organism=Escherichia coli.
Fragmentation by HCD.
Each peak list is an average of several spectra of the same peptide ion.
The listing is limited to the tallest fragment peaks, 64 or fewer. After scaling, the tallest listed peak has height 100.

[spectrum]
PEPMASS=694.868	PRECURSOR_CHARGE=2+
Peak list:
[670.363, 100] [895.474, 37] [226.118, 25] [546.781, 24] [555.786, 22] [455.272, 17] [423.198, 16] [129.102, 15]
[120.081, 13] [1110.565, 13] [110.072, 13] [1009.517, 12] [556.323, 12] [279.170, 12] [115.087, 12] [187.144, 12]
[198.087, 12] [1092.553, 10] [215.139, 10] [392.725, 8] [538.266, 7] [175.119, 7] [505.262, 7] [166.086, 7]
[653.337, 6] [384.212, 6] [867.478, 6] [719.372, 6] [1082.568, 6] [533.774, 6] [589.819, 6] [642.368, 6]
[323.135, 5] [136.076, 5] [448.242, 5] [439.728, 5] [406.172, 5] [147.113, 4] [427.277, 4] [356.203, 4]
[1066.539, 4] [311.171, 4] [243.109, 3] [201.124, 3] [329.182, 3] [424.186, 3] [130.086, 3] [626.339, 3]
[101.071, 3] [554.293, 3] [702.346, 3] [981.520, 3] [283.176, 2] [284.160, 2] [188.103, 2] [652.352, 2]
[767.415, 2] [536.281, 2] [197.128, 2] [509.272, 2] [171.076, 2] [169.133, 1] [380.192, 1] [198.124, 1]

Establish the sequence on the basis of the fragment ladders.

Given a precursor m/z of 694.868 and a charge of 2+, the neutral mass equals 1387.721 Da.

y series, reading in from the C-terminus, initial value water plus a proton (19.018):
y1 166.086: +147.068 = F
y2 279.170: +113.084 = L/I
y ion 719.372: +440.202 = an unresolved gap
Beyond the last y ion, up to the whole peptide (MH+): 669.36 = an unresolved gap

b fragments, read from the N-terminus, starting with one proton (1.007):
b ion 356.203: +355.196 = an unresolved gap
b ion 455.272: +99.069 = V
b ion 556.323: +101.051 = T
b ion 670.363: +114.040 = N
b ion 767.415: +97.052 = P
b ion 895.474: +128.059 = Q
b ion 1009.517: +114.043 = N
b ion 1110.565: +101.048 = T
The gap from the last b ion to the whole peptide (MH+, less water) is 260.15, which corresponds to a gap, perhaps F + L/I

Sequence with mass gaps: (355.196 Da)VTNPQNTLF. I and L are not distinguished.

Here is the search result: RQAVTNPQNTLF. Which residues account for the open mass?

355.196: RQA, 355.197 by calculation
Calculated mass 1387.721 Da; observed 1387.721 Da.

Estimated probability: 99%
What each peak is: 101.071 Q immonium, 120.081 F immonium, 166.086 y1, 187.144 int. TL-CO, 197.128 int. TL-H2O, 198.124 int. PQ-CO, 201.124 int. VT, 215.139 int. TL, 226.118 int. PQ, 243.109 int. QN, 279.170 y2, 311.171 int. NTL-H2O, 329.182 int. NTL, 356.203 b3, 384.212 b7²⁺, 427.277 a4, 439.728 b8-NH3²⁺, 448.242 b8²⁺, 455.272 b4, 505.262 b9²⁺, 546.781 b10-H2O²⁺, 554.293 int. PQNTL, 555.786 b10²⁺, 556.323 b5, 642.368 a6, 652.352 b6-H2O, 653.337 b6-NH3, 670.363 b6, 702.346 y6-NH3, 719.372 y6, 767.415 b7, 867.478 a8, 895.474 b8, 981.520 a9, 1009.517 b9, 1082.568 a10, 1092.553 b10-H2O, 1110.565 b10